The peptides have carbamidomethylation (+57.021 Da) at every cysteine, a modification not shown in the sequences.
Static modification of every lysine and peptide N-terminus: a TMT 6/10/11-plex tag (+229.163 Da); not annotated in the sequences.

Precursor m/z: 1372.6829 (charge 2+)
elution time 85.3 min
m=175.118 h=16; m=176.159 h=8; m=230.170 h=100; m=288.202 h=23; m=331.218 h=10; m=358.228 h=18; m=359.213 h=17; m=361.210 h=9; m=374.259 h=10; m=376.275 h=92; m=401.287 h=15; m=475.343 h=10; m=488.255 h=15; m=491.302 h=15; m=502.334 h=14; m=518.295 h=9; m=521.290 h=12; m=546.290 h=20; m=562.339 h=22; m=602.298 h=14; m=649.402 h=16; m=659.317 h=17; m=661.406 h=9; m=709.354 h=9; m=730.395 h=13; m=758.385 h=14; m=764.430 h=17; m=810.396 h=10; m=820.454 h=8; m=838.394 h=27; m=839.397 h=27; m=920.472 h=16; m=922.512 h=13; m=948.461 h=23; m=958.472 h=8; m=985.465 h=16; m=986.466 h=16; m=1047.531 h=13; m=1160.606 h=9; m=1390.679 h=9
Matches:
#1 EENGVW[Trp->Kynurenin]VLNDGNFDNFVADK, probability 0.90
Molecular formula: C116[13C]8H184N28[15N]2O40; Calculated mass: 2743.3495 Da; Share of listed intensity explained: 56%; Bond coverage: 13 of 19
Annotation: [(230.170, "intact tag"), (376.275, "y1"), (948.461, "b6"), (562.339, "y3"), (359.213, "b1"), (659.317, "b4"), (920.472, "a6"), (491.302, "y2"), (488.255, "b2"), (758.385, "b5"), (602.298, "b3"), (730.395, "a5"), (1047.531, "b7"), (922.512, "y6"), (331.218, "a1"), (661.406, "y4"), (1160.606, "b8")]

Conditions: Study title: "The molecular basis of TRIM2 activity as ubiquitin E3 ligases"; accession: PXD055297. The study's record names Homo sapiens and Mus musculus. Experimental condition: method: TMT isobaric labelling, high pH reversed-phase fractionation, nanoLC-MS/MS DDA; fraction: fraction 10. Enzymatic digestion was performed using trypsin. MS/MS fragmentation: HCD.